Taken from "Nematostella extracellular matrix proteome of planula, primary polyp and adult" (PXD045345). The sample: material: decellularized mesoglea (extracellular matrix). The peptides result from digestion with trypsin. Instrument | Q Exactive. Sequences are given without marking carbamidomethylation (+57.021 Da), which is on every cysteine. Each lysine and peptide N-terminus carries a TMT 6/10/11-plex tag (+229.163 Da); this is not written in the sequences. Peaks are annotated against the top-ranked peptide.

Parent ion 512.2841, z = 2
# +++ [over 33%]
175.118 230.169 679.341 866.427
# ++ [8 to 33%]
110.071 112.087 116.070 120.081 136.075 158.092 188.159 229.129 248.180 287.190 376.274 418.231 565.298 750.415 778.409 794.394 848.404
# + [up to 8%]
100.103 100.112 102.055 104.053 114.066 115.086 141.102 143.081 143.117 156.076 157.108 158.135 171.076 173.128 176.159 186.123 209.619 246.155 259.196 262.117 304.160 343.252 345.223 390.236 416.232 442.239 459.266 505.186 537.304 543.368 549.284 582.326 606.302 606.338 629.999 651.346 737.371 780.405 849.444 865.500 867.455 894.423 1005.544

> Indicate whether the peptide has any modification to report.
None.

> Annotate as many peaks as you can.
ion	m/z
y1	175.118
y2	246.155
y3	345.223
y4	459.266
y5	606.338
y6	737.371
b1	287.190
b2	418.231
b3	565.298
b4	679.341
b5	778.409
b6	849.444
y1-H2O	157.108
y1-NH3	158.092
y2-NH3	229.129
y4-NH3	442.239
a1	259.196
a2	390.236
a3	537.304
a4	651.346
a5	750.415
int FN	262.117
Imm-M	104.053
Imm-R-NH3	112.087
Imm-F	120.081
tag ion	230.169

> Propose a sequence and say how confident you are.
- GMFNVAR | 99%

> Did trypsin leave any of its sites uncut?
Count: 0.